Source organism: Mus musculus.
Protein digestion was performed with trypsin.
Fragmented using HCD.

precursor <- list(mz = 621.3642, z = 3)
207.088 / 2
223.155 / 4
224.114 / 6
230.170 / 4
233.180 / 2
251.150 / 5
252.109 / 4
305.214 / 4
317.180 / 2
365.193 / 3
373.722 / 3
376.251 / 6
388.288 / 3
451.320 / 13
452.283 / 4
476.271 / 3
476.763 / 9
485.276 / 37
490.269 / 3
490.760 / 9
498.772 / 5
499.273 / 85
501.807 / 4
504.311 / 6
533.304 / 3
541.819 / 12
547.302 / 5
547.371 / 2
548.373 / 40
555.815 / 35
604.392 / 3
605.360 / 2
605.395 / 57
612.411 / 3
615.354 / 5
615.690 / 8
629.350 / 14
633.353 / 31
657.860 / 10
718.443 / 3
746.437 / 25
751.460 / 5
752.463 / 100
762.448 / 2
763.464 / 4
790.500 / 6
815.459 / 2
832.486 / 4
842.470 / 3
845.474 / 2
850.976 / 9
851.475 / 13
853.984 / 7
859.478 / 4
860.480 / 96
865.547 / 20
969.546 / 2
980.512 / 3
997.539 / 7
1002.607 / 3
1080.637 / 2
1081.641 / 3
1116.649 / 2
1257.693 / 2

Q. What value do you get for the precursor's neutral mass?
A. Mass (neutral) 1861.071 Da, computed as (m/z − 1.00728) × 3.

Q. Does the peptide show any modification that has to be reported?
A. Yes. To report: a TMTpro tag on the N-terminus and a TMTpro tag on K11.

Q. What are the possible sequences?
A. [TMTpro]-AQEINHLFGPK[TMTpro] (confidence 99%)

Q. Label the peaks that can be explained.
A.
223.155,internal HL-CO
224.114,internal NH-CO
251.150,internal HL
252.109,internal NH
305.214,tag ion
365.193,internal INH
376.251,b1
451.320,y1
490.269,b6-H2O²⁺
490.760,b6-NH3²⁺
499.273,b6²⁺
501.807,y6²⁺
504.311,b2
547.302,b7-NH3²⁺
548.373,y2
555.815,b7²⁺
605.360,a3
605.395,y3
615.690,parent-NH3³⁺
629.350,b8²⁺
633.353,b3
657.860,b9²⁺
718.443,a4
746.437,b4
752.463,y4
832.486,a5
842.470,b5-H2O
860.480,b5
865.547,y5
969.546,a6
980.512,b6-NH3
997.539,b6
1002.607,y6
1116.649,y7
1257.693,b8

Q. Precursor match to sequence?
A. The error is 0.0 ppm relative to the theoretical m/z of 621.3642.

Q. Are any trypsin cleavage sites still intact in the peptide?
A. None.

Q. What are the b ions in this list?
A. b1, b2, b3, b4, b5, b6, b7, b8 and b9.